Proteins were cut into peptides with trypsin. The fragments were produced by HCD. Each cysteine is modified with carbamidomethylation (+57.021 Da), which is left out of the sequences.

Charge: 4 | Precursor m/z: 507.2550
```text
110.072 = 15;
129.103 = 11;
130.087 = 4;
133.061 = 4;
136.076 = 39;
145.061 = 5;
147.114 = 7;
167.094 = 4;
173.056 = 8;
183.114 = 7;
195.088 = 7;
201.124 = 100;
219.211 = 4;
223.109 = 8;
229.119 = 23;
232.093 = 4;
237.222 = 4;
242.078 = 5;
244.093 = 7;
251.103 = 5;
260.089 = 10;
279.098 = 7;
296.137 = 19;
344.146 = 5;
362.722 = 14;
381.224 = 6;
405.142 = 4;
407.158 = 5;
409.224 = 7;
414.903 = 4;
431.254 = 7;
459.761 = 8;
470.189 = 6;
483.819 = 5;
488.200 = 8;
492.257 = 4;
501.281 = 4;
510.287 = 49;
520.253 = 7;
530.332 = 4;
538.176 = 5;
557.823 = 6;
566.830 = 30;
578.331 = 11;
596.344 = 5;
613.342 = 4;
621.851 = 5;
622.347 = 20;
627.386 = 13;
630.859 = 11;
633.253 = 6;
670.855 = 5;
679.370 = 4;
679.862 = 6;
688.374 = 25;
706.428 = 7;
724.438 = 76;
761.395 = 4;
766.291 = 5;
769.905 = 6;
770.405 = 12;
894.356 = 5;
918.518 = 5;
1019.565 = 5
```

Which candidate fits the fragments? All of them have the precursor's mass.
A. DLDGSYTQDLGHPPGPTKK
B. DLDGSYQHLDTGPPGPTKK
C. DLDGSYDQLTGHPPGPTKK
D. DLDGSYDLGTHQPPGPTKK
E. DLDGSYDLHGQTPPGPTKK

C fits best. Series b and y, matched ions: 13 for A, 10 for B, 19 for C, 12 for D and 12 for E.

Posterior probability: 99%
Assignments: 147.114 y_1, 530.332 y_5, 627.386 y_6, 724.438 y_7, 362.722 y_7^2+, 431.254 y_8^2+, 918.518 y_9, 459.761 y_9^2+, 1019.565 y_10, 510.287 y_10^2+, 566.830 y_11^2+, 630.859 y_12^2+, 688.374 y_13^2+, 769.905 y_14^2+, 229.119 b_2, 344.146 b_3, 488.200 b_5, 766.291 b_7, 894.356 b_8, 129.103 y_1-18, 130.087 y_1-17, 706.428 y_7-18, 501.281 y_10-18^2+, 557.823 y_11-18^2+, 621.851 y_12-18^2+, 622.347 y_12-17^2+, 679.370 y_13-18^2+, 679.862 y_13-17^2+, 761.395 y_14-17^2+, 470.189 b_5-18, 633.253 b_6-18, 201.124 a_2, 145.061 int GS, 167.094 int GH-28, 173.056 int DG, 195.088 int GH, 223.109 int SY-28, 242.078 int DGS-18, 244.093 int DQ, 251.103 int SY, 260.089 int DGS, 279.098 int YD, 296.137 int TGH, 407.158 int YDQ, 409.224 int LTGH, 578.331 int PPGPTK, 110.072 imm H, 136.076 imm Y, 770.405 y_14^2+ 13C